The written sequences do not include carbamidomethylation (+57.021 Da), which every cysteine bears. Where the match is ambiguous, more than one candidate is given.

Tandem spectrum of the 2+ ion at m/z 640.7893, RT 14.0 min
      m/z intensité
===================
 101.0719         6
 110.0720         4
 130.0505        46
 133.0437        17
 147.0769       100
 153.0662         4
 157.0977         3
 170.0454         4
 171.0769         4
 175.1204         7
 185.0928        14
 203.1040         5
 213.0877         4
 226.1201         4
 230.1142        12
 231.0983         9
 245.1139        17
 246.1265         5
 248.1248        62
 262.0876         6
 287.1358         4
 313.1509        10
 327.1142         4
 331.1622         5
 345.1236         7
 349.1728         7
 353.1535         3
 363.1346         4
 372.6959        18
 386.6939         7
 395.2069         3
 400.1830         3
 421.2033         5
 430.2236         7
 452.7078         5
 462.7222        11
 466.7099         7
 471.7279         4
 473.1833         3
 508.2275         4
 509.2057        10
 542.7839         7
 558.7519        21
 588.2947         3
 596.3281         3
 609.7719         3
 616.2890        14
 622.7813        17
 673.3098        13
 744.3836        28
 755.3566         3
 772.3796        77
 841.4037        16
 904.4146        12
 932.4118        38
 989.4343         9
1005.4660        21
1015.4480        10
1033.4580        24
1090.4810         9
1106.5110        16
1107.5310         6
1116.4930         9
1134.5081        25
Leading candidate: CLRGEGVCTTQ (confident)
Modified residues: only the fixed ones; Formula: C49H85N17O19S2; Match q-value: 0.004; Neutral mass: 1279.564 Da
Fragment annotation: 147.0769 [y1], 772.3796 [b7], 248.1248 [y2], 130.0505 [y1-NH3], 932.4118 [b8], 744.3836 [a7], 1134.5081 [b10], 1033.4580 [b9], 1005.4660 [a9], 558.7519 [b10-H2O^2+], 133.0437 [a1], 1106.5110 [a10], 616.2890 [b5], 185.0928 [internal TT-H2O], 673.3098 [b6], 230.1142 [y2-H2O], 904.4146 [a8], 1015.4480 [b9-H2O], 509.2057 [y4], 1116.4930 [b10-H2O], 231.0983 [y2-NH3], 349.1728 [y3], 345.1236 [internal CTT-H2O], 386.6939 [b7^2+], 430.2236 [b3], 466.7099 [b8^2+], 101.0719 [imm(Q)], 262.0876 [internal CT], 331.1622 [y3-H2O], 203.1040 [internal TT], 246.1265 [a2], 363.1346 [internal CTT], 508.2275 [b9-H2O^2+], 157.0977 [internal GV], 755.3566 [b7-NH3], 588.2947 [a5]

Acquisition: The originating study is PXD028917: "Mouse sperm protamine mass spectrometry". Sample origin: Mus musculus. Experimental condition: material: sperm; extract: acid-extracted protein, gel band of protamine 1 and 2. The protease here was trypsin. Instrument for these spectra: Q Exactive.